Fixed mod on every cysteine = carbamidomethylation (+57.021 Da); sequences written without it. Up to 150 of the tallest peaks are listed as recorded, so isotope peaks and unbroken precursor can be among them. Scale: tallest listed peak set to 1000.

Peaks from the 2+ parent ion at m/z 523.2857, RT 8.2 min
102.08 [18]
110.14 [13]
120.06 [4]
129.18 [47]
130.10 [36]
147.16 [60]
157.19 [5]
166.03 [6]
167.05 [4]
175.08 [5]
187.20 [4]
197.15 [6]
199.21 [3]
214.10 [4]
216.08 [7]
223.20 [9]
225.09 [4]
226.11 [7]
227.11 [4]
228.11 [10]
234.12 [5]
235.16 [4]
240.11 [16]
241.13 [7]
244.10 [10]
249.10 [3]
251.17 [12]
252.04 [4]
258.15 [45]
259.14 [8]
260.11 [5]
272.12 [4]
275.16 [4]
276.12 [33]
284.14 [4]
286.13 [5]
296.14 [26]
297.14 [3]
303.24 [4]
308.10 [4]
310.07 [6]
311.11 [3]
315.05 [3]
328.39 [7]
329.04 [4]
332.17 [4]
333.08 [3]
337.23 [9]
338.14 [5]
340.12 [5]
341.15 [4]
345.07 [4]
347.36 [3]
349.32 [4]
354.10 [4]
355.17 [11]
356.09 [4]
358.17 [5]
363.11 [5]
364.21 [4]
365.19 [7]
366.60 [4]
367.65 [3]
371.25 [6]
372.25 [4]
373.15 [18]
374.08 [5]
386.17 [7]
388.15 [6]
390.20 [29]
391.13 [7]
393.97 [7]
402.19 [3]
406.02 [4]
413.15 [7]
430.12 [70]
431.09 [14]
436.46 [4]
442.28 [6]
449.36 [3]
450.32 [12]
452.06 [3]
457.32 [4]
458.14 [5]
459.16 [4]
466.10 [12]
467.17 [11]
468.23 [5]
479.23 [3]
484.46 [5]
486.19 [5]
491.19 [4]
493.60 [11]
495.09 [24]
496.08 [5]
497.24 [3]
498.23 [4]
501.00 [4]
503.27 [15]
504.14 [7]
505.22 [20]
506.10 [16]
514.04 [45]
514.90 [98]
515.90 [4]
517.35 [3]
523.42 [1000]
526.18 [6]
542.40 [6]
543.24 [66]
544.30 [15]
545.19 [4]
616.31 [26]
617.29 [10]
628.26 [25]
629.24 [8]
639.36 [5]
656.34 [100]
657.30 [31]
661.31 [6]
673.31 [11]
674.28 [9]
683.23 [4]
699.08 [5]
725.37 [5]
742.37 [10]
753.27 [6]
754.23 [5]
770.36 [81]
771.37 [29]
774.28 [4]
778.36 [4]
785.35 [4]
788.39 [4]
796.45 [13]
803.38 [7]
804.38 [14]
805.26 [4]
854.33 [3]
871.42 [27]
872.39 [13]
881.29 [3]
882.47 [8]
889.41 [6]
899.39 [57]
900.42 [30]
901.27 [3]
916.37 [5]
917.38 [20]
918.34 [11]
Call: RASDILNEK, confident
Molecular formula: C43H76N14O16
Calculated monoisotopic mass: 1044.5564 Da
Intensity explained: 30%
Backbone bonds with an ion: 8 of 8
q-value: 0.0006
Protein: Nebulin (NEB, P20929)
Protein's organism: Homo sapiens
Annotated peaks:
  147.16 y1
  228.11 b2
  258.15 y2-H2O
  276.12 y2
  315.05 b3
  373.15 y3-NH3
  374.08 y3-NH3 13C
  390.20 y3
  391.13 y3 13C
  413.15 b4-NH3
  430.12 b4
  431.09 b4 13C
  450.32 b8(2+)
  486.19 y4-NH3
  503.27 y4
  504.14 y4 13C
  514.04 parent-H2O(2+)
  526.18 b5-NH3
  543.24 b5
  544.30 b5 13C
  616.31 y5
  617.29 y5 13C
  656.34 b6
  657.30 b6 13C
  742.37 a7
  770.36 b7
  771.37 b7 13C
  889.41 y8
  899.39 b8
  900.42 b8 13C

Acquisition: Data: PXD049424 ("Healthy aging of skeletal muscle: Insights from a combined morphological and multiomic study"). Species: Homo sapiens. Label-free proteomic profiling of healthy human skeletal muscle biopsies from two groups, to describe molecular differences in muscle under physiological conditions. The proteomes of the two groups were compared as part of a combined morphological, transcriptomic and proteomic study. Conditions of this sample: material: skeletal muscle biopsy; clinical group: healthy (no neuromuscular disorder); extract: whole tissue protein lysate, tryptic digest. Protease used: trypsin. The fragmentation method was HCD, and the measurements were made on Orbitrap Fusion Lumos. Fragment masses are of low resolution, good to about 0.5 m/z.